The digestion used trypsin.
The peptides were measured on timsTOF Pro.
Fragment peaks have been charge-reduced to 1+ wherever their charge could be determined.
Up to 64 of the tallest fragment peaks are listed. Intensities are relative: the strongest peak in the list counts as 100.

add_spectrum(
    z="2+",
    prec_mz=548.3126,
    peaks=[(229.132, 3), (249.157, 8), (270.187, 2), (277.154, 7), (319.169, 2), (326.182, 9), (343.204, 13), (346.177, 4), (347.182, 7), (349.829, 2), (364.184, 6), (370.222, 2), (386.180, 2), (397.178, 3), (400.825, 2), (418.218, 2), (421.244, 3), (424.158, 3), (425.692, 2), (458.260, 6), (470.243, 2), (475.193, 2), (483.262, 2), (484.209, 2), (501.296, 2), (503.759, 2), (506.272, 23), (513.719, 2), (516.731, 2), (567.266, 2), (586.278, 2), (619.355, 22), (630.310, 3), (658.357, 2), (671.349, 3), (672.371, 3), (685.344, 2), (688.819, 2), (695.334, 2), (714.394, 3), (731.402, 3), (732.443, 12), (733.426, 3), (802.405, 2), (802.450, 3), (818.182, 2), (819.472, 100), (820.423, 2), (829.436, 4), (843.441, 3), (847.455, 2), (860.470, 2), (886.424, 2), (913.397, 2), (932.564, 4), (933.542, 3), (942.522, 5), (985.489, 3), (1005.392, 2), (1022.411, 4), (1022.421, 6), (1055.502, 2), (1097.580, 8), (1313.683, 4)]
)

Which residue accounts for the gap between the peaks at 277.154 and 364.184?
Gap of 87.030 observed, consistent with residue mass 87.032 for serine (S).

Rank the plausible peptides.
YLSLLYPAR
ID confidence: confident, 99%

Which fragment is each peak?
229.132 [y2-NH3], 249.157 [a2], 277.154 [b2], 326.182 [y3-NH3], 343.204 [y3], 346.177 [b3-H2O], 364.184 [b3], 458.260 [y8-NH3++], 506.272 [y4], 619.355 [y5], 732.443 [y6], 802.450 [y7-NH3], 819.472 [y7], 932.564 [y8]

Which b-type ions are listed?
b2 and b3.

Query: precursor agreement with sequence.
Compared with the calculated m/z (548.3135), the error amounts to -1.6 ppm.

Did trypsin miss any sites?
It has none.